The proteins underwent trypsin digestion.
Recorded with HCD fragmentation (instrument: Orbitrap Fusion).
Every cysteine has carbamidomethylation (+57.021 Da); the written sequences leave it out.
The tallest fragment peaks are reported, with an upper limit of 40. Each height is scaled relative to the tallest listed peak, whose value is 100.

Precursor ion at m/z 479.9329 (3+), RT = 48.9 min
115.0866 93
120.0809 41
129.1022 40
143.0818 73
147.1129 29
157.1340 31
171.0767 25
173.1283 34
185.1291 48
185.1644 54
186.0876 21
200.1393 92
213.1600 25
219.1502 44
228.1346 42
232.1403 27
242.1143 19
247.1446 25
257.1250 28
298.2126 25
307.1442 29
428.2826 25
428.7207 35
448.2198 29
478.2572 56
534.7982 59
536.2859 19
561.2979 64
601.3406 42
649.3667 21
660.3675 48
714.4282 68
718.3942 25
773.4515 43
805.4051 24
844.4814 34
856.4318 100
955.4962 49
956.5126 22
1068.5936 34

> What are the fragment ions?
{"115.09": "a2", "129.10": "y1-H2O", "143.08": "b2", "147.11": "y1", "257.13": "b3", "307.14": "y2", "428.72": "y7 2+", "478.26": "y8 2+", "534.80": "y9 2+", "856.43": "y7", "955.50": "y8", "1068.59": "y9"}

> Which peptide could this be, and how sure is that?
AANILVGEHLICK
Confidence: 0.99
Not ruled out: none
Further peaks fit a co-eluting peptide: IALVITDGR, charge 2, m/z 479.29; its peaks: b2 185.13, y2 232.14, b3 298.21, y5 561.30, y6 660.37, y7 773.45